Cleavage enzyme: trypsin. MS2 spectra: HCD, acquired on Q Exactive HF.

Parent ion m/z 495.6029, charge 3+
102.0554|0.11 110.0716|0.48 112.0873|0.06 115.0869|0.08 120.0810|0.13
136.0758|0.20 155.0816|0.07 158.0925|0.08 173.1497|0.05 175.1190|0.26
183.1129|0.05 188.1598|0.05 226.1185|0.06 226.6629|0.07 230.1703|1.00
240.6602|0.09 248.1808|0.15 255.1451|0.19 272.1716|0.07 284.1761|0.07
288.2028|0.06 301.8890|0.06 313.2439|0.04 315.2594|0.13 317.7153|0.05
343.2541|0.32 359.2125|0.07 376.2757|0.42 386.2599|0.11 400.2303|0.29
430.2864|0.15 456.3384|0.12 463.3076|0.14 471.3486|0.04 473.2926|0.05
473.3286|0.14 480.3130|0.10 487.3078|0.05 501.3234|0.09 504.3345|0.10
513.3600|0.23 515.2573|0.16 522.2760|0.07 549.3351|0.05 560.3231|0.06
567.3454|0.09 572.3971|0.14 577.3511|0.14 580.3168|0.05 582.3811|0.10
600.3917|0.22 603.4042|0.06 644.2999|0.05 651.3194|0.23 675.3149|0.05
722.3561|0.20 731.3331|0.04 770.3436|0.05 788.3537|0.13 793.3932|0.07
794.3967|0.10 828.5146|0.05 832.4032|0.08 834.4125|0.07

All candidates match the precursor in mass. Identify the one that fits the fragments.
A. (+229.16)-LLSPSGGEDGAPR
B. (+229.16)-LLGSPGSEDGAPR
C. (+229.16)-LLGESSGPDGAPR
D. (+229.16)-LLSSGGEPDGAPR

(B)
Match counts for b and y ions: 7 for A, 11 for B, 7 for C and 6 for D.

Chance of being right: 0.99
Ion assignments: immonium E = 102.0554, immonium R-NH3 = 112.0873, y1-NH3+ = 158.0925, y1+ = 175.1190, int GAP = 226.1185, whole tag = 230.1703, y2-NH3+ = 255.1451, y2+ = 272.1716, a1+ = 315.2594, b1+ = 343.2541, y4+ = 400.2303, b2+ = 456.3384, b3+ = 513.3600, y5+ = 515.2573, a4+ = 572.3971, b4-H2O+ = 582.3811, b4+ = 600.3917, y6+ = 644.2999, y7+ = 731.3331, y8-H2O+ = 770.3436, y8+ = 788.3537